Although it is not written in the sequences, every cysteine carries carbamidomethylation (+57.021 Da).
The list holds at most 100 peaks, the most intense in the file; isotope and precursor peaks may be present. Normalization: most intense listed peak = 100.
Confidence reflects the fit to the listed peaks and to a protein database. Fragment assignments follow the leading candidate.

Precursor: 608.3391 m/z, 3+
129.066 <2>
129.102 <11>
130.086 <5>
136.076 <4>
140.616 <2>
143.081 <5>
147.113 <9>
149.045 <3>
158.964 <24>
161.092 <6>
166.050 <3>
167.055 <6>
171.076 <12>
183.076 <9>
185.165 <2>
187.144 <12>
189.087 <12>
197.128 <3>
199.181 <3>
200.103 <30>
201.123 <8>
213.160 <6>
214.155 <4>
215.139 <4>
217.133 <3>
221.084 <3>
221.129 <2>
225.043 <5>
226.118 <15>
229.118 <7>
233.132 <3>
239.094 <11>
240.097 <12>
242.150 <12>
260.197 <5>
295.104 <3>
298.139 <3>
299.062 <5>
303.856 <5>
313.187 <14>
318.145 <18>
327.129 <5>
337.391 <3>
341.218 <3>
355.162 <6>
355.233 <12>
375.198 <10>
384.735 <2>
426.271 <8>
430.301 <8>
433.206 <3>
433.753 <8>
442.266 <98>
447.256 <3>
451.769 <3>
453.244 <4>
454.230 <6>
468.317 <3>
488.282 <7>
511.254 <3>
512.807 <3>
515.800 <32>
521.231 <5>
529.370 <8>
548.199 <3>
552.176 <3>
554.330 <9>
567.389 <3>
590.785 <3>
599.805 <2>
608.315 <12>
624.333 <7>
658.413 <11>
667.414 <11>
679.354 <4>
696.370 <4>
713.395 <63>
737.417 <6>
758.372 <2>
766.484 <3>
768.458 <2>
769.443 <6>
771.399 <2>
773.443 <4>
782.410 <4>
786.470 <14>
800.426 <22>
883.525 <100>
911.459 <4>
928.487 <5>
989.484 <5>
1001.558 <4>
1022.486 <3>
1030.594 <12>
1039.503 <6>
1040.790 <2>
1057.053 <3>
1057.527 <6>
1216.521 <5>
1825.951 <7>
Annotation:
y1-H2O+ 129.10
y1-NH3+ 130.09
y1+ 147.11
b2-NH3+ 183.08
b2+ 200.10
b3+ 313.19
internal-QLV 341.22
internal-QII 355.23
y3+ 375.20
b4+ 426.27
internal-PQIN 453.24
internal-IIQL 468.32
y4+ 488.28
b5+ 554.33
b6+ 667.41
y6-NH3+ 696.37
y6+ 713.40
b7+ 766.48
y7-H2O+ 782.41
y7+ 800.43
y8-NH3+ 911.46
y8+ 928.49
y9+ 1057.53
First choice: AQIIQLVEQSPQINNK - high, 99%
Modified residues: none; Formula: C79H135N23O26; Theoretical neutral mass: 1821.9949 Da; Error: +0.3 ppm; Share of listed intensity explained: 28%; Bond coverage: 12 of 15; Source protein: Peptidase (NVIE_027700, A0A060HUE1); Residues the ladder does not order: A1-Q2, P11-Q12

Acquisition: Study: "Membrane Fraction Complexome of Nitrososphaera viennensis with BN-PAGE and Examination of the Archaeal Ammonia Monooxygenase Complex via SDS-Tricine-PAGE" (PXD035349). The sample under study is from Nitrososphaera viennensis EN76. Experimental condition: strain: EN76; material: membrane fraction; medium: freshwater medium with ammonium chloride and pyruvate; setting: continuous bioreactor culture; extract: n-dodecyl-beta-D-maltoside solubilised membrane proteins, gel bands. Proteins were proteolysed with trypsin. The mass spectrometer was Q Exactive HF. The peak lists were processed by MaxQuant, which moves fragments of known charge to their 1+ m/z.